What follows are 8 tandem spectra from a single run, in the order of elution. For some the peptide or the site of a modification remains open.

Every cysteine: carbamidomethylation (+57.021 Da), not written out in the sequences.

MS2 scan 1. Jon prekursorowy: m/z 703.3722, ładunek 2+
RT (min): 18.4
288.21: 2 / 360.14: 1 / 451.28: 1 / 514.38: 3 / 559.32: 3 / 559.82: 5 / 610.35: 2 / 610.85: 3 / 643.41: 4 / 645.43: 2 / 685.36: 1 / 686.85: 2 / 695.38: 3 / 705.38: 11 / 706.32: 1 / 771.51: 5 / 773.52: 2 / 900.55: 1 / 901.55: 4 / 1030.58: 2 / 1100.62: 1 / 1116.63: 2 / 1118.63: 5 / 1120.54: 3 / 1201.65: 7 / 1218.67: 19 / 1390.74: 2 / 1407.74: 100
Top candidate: GMTSEEKEILIR
Est. probability: 0.90
Monoisotopic mass: 1404.7283 Da
Protein match: Periostin (POSTN, Q15063)
Taxon: Homo sapiens
Measured neutral mass: 1404.730 Da
What each peak is:
771.51: y6
643.41: y5
514.38: y4
1116.63: y9
288.21: y2
900.55: y7

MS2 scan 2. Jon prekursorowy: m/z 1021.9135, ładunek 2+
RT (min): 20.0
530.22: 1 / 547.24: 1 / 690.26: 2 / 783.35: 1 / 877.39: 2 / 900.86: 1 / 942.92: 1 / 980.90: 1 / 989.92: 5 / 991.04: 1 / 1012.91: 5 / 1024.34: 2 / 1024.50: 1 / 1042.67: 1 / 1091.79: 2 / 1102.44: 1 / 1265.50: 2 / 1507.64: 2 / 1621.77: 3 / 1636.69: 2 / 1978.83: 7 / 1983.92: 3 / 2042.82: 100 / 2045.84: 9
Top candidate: M(+15.99)PYECGPSLDVCAQDER
Est. probability: 0.60
Measured neutral mass: 2041.812 Da
What each peak is:
2042.82: precursor
1012.91: precursor-H2O++
989.92: precursor-CH4SO++
877.39: y7
1265.50: b11
547.24: y4
530.22: y4-NH3

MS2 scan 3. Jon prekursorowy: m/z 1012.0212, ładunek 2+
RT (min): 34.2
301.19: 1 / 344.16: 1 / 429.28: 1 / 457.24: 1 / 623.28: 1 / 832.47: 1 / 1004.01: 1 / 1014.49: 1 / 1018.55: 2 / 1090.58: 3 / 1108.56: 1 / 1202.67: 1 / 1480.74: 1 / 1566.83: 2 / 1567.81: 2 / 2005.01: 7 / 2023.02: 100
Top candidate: ASQGISNYLAWFQQKPGK
Est. probability: 0.90
Monoisotopic mass: 2022.0323 Da
Protein match: Immunoglobulin kappa variable 1-16 (IGKV1-16, P04430)
Taxon: Homo sapiens
Measured neutral mass: 2022.028 Da
What each peak is:
1018.55: y8
1566.83: y13
301.19: y3
832.47: y7
344.16: b4
457.24: b5
1202.67: y10
429.28: y4

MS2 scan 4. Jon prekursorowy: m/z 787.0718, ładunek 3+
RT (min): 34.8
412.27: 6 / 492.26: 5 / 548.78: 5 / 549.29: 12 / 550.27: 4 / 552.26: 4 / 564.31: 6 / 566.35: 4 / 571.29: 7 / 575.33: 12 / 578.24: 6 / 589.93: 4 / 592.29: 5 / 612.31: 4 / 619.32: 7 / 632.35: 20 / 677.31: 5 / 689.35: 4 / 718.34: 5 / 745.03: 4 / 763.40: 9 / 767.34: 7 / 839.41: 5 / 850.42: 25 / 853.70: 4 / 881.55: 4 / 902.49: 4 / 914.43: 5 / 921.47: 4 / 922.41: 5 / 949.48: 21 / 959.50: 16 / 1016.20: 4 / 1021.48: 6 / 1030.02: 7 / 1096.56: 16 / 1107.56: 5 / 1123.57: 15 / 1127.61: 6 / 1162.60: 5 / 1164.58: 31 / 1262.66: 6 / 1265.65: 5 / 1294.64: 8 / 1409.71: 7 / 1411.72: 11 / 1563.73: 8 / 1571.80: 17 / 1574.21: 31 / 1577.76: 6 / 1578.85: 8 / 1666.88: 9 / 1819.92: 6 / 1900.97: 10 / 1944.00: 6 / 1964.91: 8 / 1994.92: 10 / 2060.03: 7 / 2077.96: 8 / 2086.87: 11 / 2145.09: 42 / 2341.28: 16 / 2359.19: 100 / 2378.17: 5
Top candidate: LTSDYLKEVDVFVSMGYHKK
Est. probability: 0.99
Monoisotopic mass: 2358.1930 Da
Protein match: Hyaluronan and proteoglycan link protein 1 (HAPLN1, P10915)
Taxon: Homo sapiens
Measured neutral mass: 2358.194 Da
What each peak is:
2359.19: precursor
2145.09: y18
1164.58: b10
850.42: y7
949.48: y8
632.35: y5
1096.56: y9
1123.57: y19++
575.33: y4
1666.88: y14
763.40: y6
1409.71: y12
412.27: y3
548.78: y9++

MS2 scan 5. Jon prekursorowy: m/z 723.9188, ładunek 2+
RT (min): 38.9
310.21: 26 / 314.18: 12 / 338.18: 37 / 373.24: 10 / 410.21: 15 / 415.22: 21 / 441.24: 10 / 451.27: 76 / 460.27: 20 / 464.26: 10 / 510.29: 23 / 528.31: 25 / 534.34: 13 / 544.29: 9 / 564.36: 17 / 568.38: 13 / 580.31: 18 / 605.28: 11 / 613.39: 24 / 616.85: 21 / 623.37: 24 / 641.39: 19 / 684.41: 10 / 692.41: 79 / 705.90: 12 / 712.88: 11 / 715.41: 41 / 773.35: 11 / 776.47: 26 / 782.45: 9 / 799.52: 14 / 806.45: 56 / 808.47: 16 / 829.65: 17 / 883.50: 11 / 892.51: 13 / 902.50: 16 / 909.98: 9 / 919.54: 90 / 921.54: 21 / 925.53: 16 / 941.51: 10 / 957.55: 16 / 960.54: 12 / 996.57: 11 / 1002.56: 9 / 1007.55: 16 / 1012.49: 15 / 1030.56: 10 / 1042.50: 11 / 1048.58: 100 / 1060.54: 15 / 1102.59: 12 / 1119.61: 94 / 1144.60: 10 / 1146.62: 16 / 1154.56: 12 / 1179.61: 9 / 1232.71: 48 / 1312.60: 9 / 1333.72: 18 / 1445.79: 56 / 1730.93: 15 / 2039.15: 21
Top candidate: LTLAELNQILYR
Est. probability: 0.99
Monoisotopic mass: 1445.8242 Da
Protein match: Glycogen debranching enzyme (AGL, P35573)
Taxon: Homo sapiens
Measured neutral mass: 1445.823 Da
What each peak is:
1048.58: y8
1119.61: y9
919.54: y7
692.41: y5
451.27: y3
806.45: y6
1232.71: y10
715.41: precursor-NH3++
338.18: y2
310.21: b3-H2O
528.31: b5
623.37: b6-H2O
613.39: a6
510.29: b5-H2O
616.85: y10++
415.22: internal-TLAE
460.27: y7++
641.39: b6
564.36: y4
902.50: y7-NH3
1102.59: y9-NH3
996.57: b9
883.50: b8
1030.56: y8-H2O

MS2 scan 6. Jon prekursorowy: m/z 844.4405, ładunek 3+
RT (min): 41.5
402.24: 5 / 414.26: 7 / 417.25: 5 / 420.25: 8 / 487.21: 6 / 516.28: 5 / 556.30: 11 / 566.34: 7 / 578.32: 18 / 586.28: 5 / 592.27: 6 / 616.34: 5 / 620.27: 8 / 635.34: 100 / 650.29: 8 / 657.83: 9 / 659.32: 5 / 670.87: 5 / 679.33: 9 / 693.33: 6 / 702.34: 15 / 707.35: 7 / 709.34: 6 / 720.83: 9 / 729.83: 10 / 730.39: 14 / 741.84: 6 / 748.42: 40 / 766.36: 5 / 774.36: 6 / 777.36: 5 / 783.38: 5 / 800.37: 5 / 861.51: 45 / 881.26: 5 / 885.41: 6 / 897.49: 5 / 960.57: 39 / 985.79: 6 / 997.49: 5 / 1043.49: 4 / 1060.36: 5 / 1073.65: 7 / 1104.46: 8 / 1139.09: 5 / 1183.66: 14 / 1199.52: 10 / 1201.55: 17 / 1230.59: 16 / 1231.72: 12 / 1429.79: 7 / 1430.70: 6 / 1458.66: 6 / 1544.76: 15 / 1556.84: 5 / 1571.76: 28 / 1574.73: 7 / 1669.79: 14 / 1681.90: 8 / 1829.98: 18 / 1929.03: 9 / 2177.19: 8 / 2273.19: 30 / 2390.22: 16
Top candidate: AADPTFVMGHAMATGLVLIGTGSSVK
Est. probability: 0.90
Monoisotopic mass: 2530.2924 Da
Protein match: Tetratricopeptide repeat protein 38 (TTC38, Q5R3I4)
Taxon: Homo sapiens
Measured neutral mass: 2530.300 Da
What each peak is:
635.34: y7
861.51: y9
748.42: y8
960.57: y10
1571.76: b16
578.32: y6
1829.98: y19
702.34: b7
1231.72: y13
729.83: b15++
720.83: b15-H2O++
1929.03: y20
420.25: y4
1681.90: y18-NH3
1073.65: y11
1458.66: b15
777.36: b16-H2O++
402.24: y4-H2O

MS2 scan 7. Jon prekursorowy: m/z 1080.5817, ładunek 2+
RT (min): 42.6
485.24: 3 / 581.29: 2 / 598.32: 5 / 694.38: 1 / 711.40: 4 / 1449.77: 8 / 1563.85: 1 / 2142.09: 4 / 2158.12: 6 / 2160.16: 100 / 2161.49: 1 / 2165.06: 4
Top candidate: NQEILIPTHFFIVLTSCK
Est. probability: 0.60
Measured neutral mass: 2159.149 Da
What each peak is:
2160.16: precursor
1449.77: y12
598.32: b5
711.40: b6
485.24: b4
581.29: b5-NH3
694.38: b6-NH3

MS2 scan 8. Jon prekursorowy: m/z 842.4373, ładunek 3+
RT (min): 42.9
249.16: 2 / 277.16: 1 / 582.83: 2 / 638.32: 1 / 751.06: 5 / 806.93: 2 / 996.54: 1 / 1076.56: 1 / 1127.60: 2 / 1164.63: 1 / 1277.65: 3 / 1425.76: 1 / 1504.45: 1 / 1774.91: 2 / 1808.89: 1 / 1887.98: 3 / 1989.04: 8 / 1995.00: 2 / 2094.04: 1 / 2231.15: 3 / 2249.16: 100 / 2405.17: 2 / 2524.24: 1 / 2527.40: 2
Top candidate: YIPYTLYSVFNPSDHDLVLIR
Est. probability: 0.90
Monoisotopic mass: 2524.3002 Da
Protein match: Hepatocyte growth factor activator serine protease (HGFAC, Q04756)
Taxon: Homo sapiens
Measured neutral mass: 2524.290 Da
What each peak is:
2249.16: y19
1989.04: y17
1887.98: y16
2231.15: y19-H2O
1774.91: y15
249.16: a2
582.83: y10++
277.16: b2
638.32: b5
1076.56: y18++
1164.63: y10
1425.76: y12

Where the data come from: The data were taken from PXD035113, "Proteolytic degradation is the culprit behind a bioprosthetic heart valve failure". Source species: Homo sapiens. Proteins were digested with trypsin. Note that the instrument was maXis.